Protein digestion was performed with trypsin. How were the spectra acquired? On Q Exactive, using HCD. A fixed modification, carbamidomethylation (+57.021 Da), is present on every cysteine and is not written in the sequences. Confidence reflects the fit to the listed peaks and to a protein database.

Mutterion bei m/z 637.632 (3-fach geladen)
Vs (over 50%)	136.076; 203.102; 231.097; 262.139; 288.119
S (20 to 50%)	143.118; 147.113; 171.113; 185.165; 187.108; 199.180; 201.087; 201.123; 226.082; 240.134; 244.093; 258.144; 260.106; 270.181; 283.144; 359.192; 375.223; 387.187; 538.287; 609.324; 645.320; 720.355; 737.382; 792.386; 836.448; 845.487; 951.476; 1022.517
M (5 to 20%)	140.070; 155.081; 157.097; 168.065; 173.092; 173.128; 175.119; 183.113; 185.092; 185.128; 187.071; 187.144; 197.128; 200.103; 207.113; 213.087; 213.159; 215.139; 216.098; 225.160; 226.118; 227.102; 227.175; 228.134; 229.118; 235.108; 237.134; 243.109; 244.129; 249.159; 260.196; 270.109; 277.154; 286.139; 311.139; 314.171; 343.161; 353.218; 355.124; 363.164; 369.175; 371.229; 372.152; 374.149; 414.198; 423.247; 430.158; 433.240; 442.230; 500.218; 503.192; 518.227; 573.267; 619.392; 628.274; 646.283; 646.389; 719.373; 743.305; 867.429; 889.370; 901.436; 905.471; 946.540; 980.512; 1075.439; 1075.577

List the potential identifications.
TEGVMQNEADVQAYLDK
Certainty: secure
Other contenders: none found

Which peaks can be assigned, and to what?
[(136.076, "Imm-Y"), (262.139, "y2"), (203.102, "a2"), (231.097, "b2"), (288.119, "b3"), (609.324, "y5"), (147.113, "y1"), (538.287, "y4"), (387.187, "b4"), (375.223, "y3"), (737.382, "y6"), (226.082, "internal NE-H2O"), (244.093, "internal NE"), (359.192, "a4"), (951.476, "y8"), (260.106, "internal MQ"), (1022.517, "y9"), (720.355, "y6-NH3"), (201.123, "internal LD-CO"), (836.448, "y7"), (201.087, "internal EA"), (235.108, "internal AY"), (518.227, "b5"), (414.198, "internal ADVQ"), (228.134, "internal VQ"), (500.218, "b5-H2O"), (187.071, "internal EG"), (343.161, "internal DVQ"), (249.159, "internal YL-CO"), (213.087, "b2-H2O"), (173.092, "internal EA-CO"), (286.139, "internal EGV"), (369.175, "b4-H2O"), (628.274, "b6-H2O"), (646.283, "b6"), (207.113, "internal AY-CO"), (363.164, "internal QAY"), (216.098, "internal NE-CO"), (157.097, "internal GV"), (229.118, "internal LD"), (270.109, "b3-H2O"), (743.305, "b7-NH3"), (430.158, "internal NEAD"), (374.149, "internal MQN"), (719.373, "y6-H2O"), (372.152, "internal QNE"), (244.129, "y2-H2O"), (243.109, "internal QN"), (1075.439, "b10"), (200.103, "internal QA"), (503.192, "internal MQNE"), (277.154, "internal YL"), (889.370, "b8")]

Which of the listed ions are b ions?
b2, b3, b4, b5, b6, b8 and b10.